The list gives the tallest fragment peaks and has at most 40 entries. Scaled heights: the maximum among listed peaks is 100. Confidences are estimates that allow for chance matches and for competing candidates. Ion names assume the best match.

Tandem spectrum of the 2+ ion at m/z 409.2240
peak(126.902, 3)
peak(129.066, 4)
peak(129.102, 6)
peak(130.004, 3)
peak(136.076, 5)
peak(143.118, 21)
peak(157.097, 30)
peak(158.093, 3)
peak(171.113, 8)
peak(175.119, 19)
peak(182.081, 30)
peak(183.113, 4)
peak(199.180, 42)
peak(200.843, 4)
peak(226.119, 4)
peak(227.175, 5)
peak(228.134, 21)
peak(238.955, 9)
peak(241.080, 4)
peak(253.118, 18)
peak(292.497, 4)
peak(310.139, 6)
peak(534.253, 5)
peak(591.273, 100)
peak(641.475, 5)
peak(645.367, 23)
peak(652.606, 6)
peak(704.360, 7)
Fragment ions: {"y1": 175.119, "y4": 534.253, "y5": 591.273, "y6": 704.360, "b2": 227.175, "y1-NH3": 158.093, "a2": 199.180, "int(IG-CO)": 143.118, "int(IG)": 171.113}
First choice: LIGETER
Confidence in the match: 0.98
Modified residues: none
Formula: C34H60N10O13
Explained intensity: 53%
Cleavages seen: 4 of 6
Source protein: SsrA-binding protein (smpB, A0A2K8UFA7)
Residues: 100-106
Protein's organism: Candidatus Thiodictyon

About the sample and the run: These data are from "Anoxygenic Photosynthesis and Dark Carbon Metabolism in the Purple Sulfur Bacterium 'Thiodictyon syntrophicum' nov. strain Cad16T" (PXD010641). The specimen is from Candidatus Thiodictyon syntrophicum str. Cad16. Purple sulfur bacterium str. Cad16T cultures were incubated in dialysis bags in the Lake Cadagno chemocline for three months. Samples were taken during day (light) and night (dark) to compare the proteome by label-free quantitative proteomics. Recorded for this sample: strain: Cad16T; genome: GCA_002813775.1; material: cells from in situ dialysis bag culture; medium: autotrophic Pfennig's medium II; setting: Lake Cadagno chemocline, in situ. Proteolysis was carried out with trypsin. Which instrument and fragmentation? Q Exactive and HCD.